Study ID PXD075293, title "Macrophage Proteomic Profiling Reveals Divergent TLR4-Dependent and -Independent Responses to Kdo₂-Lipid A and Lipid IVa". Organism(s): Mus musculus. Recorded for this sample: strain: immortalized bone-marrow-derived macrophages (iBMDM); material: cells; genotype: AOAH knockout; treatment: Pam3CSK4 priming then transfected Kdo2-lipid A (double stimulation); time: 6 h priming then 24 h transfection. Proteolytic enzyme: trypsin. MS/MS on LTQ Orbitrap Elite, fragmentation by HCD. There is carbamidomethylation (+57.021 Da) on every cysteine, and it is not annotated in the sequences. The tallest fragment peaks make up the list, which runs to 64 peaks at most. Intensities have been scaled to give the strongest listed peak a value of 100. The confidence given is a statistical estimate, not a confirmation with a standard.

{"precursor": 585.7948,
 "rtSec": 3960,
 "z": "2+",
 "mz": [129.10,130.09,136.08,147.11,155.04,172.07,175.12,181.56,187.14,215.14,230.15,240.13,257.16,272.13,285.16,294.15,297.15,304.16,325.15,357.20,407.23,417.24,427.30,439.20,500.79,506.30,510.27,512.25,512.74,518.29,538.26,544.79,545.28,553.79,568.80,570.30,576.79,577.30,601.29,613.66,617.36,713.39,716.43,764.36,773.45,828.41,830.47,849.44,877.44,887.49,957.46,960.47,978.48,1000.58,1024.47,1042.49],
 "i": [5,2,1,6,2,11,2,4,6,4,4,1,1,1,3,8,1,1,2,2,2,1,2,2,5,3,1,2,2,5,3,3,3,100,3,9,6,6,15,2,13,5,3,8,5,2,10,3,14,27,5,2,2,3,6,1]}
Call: RDLTDYLM[+15.9949]K
Reliability: firm, 99%
Other contenders: none close
Mods: oxidation on M8
Elemental formula: C50H83N13O17S
Calculated monoisotopic mass: 1169.5751 Da
Precursor error: -0.0 ppm
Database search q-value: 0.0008
Observed mass: 1169.575 Da
Fragment ions:
y1-H2O: 129.10
y1-NH3: 130.09
imm(Y): 136.08
y1: 147.11
y2-CH4SO: 230.15
b2: 272.13
y2: 294.15
y3: 407.23
y4-CH4SO: 506.30
b8++: 512.74
precursor-CH4SO++: 553.79
y4: 570.30
precursor-H2O++: 576.79
b5: 601.29
b6: 764.36
a7: 849.44
b7: 877.44
b8-CH4SO: 960.47
b8: 1024.47